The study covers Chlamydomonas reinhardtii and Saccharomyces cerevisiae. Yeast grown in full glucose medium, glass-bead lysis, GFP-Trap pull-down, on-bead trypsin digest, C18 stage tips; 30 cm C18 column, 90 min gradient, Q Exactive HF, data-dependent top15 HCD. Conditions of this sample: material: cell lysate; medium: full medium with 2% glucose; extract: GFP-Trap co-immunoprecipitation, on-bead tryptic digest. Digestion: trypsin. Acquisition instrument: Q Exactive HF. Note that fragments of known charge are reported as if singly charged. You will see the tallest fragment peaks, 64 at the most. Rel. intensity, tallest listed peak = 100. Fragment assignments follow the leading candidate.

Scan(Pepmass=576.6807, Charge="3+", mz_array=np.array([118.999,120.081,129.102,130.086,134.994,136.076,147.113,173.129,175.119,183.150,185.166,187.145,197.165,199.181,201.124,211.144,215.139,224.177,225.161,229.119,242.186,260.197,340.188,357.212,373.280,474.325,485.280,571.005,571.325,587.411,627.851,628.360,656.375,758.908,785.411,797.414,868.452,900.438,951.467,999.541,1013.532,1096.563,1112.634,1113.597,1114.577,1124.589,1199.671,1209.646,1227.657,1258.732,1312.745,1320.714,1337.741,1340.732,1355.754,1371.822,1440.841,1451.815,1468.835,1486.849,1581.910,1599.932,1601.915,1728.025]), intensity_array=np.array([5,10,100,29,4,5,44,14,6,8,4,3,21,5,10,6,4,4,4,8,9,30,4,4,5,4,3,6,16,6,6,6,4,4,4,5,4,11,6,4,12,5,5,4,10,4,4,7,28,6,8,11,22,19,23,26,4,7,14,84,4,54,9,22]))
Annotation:
y1-18 129.102
y1-17 130.086
y1 147.113
internal SI-28 173.129
y3^2 187.145
internal SI 201.124
internal IT 215.139
b2-18 224.177
b2-17 225.161
internal ID 229.119
b2 242.186
y2 260.197
b3-17 340.188
b3 357.212
y3 373.280
y4 474.325
prec-17^3 571.005
y5 587.411
b11^2 627.851
b6 628.360
b10-17 1124.589
y11 1258.732
b12-18 1337.741
b12 1355.754
y12 1371.822
a13 1440.841
b13-17 1451.815
b13 1468.835
y13 1486.849
b14 1581.910
y14 1599.932
prec 1728.025
Proposed sequence: KIDLASIREDITLLK
Reliability: confident, 99%
Not ruled out: none close
Theoretical neutral mass: 1727.0193 Da; Precursor error: +0.6 ppm; Share of listed intensity explained: 69%; Measured neutral mass: 1727.020 Da